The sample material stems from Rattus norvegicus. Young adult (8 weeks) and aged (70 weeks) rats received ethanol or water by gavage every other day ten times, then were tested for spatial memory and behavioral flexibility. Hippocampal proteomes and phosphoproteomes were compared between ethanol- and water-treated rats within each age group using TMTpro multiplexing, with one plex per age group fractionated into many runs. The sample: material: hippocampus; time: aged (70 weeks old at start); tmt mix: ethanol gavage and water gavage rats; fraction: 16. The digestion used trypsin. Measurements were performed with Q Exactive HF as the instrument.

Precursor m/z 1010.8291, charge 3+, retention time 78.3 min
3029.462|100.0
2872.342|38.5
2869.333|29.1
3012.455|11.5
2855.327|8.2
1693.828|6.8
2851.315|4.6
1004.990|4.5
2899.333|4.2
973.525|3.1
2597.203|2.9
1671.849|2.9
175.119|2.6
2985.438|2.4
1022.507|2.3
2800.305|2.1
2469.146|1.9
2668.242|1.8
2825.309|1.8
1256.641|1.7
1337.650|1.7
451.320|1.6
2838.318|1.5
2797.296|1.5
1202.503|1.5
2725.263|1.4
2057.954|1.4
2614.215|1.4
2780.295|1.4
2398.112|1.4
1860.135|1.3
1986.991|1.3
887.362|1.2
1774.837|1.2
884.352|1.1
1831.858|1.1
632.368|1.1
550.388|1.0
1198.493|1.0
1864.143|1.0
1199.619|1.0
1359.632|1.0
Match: (tmtpro)-GAGAASSTDSLDTLSNGPEGC(cam)VVAAVAAR and a sodium ion in place of a proton (+21.982 Da), position not fixed by the fragments, probability 0.40
Peaks accounted for:
175.119	y1
973.525	y10
1199.619	y12
1256.641	y13
1671.849	y17
1004.990	y20 2+
632.368	b5
1022.507	b9
1359.632	b12
1774.837	b16
1831.858	b17
2057.954	b19
2597.203	b25-H2O